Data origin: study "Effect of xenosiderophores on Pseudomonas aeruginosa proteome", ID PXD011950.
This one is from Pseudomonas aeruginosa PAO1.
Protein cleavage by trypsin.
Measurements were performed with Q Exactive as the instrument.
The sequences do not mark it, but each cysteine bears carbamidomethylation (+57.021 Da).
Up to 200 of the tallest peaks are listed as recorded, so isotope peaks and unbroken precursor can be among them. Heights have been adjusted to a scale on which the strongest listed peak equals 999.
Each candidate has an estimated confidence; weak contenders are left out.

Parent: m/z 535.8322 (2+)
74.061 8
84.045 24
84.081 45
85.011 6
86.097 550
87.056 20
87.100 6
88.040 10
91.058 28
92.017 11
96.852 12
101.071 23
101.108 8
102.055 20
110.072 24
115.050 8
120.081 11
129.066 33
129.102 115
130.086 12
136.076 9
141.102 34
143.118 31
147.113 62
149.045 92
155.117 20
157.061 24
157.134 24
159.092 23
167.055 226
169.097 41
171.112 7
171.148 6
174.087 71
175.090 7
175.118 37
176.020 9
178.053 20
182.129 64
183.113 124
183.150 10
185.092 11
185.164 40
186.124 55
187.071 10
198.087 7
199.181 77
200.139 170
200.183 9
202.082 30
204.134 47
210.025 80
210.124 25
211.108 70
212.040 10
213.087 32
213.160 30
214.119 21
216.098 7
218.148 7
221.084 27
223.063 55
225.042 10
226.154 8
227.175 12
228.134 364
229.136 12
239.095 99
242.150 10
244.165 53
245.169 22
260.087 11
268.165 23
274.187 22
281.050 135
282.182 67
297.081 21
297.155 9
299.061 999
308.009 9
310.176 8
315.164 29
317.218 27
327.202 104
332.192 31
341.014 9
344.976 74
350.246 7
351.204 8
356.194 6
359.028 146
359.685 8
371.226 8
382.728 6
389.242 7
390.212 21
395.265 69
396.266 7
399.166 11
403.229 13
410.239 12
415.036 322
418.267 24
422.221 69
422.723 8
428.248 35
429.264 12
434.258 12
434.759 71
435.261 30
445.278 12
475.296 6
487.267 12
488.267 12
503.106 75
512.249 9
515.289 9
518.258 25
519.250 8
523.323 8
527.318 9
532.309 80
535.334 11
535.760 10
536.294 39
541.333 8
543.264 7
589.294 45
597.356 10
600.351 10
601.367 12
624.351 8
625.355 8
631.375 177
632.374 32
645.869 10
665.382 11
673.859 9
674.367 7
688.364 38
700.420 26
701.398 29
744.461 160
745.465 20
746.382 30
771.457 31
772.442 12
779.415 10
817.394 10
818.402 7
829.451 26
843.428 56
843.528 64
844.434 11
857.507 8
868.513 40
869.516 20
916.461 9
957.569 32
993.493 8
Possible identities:
1. LNVLVNTLGK (0.99)
Formula: C48H87N13O14 | Calculated mass: 1069.6495 Da | Bond coverage: 9 of 9 | Protein match: 2-oxoglutarate dehydrogenase E1 component (sucA, Q9I3D3) | Position in protein: 270-279 | Organism: Pseudomonas aeruginosa | Measured neutral mass: 1069.650 Da | Order not fixed by the main ion series: none
Peak labels:
ion	m/z
immonium T	74.061
immonium K-NH3	84.081
immonium L/I	86.097
immonium N	87.056
immonium L/I+i	87.100
immonium K	101.108
y1-H2O	129.102
y1-NH3	130.086
y1	147.113
y2-H2O	186.124
a2	200.139
y2	204.134
b2-H2O	210.124
b2-NH3	211.108
b2	228.134
b2+i	229.136
int. VNT-H2O	297.155
b3-NH3	310.176
int. VNT	315.164
y3	317.218
b3	327.202
y4	418.267
int. LVNT	428.248
precursor-NH3^2	527.318
y5	532.309
y6	631.375
y6+i	632.374
y7	744.461
y7+i	745.465
y8	843.528
y9	957.569